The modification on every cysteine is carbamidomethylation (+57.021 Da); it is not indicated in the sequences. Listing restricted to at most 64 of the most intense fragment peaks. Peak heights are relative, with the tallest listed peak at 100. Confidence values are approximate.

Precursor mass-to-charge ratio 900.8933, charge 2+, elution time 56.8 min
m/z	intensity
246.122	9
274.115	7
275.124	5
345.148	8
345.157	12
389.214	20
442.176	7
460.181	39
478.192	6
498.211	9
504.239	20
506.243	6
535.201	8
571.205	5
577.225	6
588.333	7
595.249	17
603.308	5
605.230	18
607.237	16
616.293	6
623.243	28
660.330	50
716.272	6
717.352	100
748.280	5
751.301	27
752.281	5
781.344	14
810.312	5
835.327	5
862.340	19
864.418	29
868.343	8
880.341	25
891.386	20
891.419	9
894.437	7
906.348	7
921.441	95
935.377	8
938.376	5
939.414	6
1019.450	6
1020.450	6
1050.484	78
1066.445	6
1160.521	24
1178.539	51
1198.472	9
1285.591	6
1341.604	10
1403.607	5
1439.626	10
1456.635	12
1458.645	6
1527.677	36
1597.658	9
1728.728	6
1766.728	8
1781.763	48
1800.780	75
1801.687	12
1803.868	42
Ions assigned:
ion	m/z
y8	717.352
y10	921.441
y11	1050.484
precursor	1800.780
y12	1178.539
y7	660.330
b4	460.181
y15	1527.677
y9	864.418
b5	623.243
b6	751.301
b7	880.341
y12-H2O	1160.521
y5	504.239
y4	389.214
b7-H2O	862.340
b5-H2O	605.230
a5	595.249
b3	345.157
y14	1456.635
y13	1341.604
b11	1198.472
a2	246.122
b15	1597.658
b2	274.115
b4-H2O	442.176
int ADYQ	478.192
y6	603.308
Peptide: SWADYQEGFGGVDGQGK
How sure: 0.99
Mods: none | Chemical formula: C79H109N21O28 | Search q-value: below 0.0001 | Stretches of unproven order: S1-W2, G14-Q15, G16-K17

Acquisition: Proteolysis: trypsin. MS used: timsTOF Pro.